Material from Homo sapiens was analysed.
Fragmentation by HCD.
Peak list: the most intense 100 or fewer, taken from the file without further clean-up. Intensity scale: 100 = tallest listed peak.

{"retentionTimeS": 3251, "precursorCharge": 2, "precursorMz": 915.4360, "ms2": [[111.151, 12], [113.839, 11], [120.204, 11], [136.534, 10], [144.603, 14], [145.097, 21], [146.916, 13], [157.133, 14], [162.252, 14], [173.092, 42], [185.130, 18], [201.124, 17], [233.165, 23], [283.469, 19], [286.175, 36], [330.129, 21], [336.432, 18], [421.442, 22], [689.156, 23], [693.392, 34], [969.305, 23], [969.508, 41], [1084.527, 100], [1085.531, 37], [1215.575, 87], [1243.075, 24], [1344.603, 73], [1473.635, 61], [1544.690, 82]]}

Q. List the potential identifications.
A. TALAEEMDFEYLEIR 99%

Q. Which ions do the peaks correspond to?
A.
145.10 a2
157.13 internal AL-28
173.09 b2
185.13 internal AL
286.18 b3
330.13 internal AEE
693.39 y5
969.51 y7
1084.53 y8
1085.53 y8 isotope
1215.58 y9
1344.60 y10
1473.64 y11
1544.69 y12

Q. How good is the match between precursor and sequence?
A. Referenced to the computed m/z of 915.4349, the error is +1.2 ppm.

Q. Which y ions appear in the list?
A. y5, y7, y8, y9, y10, y11 and y12.

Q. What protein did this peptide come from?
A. Myeloid differentiation primary response protein MyD88 (MYD88, Q99836), residues 48 to 62.

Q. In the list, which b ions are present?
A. b2 and b3.